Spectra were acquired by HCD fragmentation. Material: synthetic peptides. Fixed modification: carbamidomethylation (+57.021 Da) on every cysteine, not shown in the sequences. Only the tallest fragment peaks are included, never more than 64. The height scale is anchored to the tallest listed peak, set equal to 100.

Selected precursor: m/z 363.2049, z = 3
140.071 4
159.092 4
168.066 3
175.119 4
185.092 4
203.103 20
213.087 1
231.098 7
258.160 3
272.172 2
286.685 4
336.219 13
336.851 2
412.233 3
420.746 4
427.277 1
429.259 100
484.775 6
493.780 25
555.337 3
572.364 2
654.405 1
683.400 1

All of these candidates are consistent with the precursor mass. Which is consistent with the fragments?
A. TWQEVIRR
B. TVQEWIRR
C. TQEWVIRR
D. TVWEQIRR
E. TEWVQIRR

E; TEWVQIRR.

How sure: 0.99
Ions assigned:
175.12 y1
572.36 y4
286.69 y4(2+)
336.22 y5(2+)
429.26 y6(2+)
493.78 y7(2+)
231.10 b2
427.28 y3-17
555.34 y4-17
654.41 y5-17
420.75 y6-17(2+)
484.78 y7-18(2+)
213.09 b2-18
203.10 a2
159.09 imm. W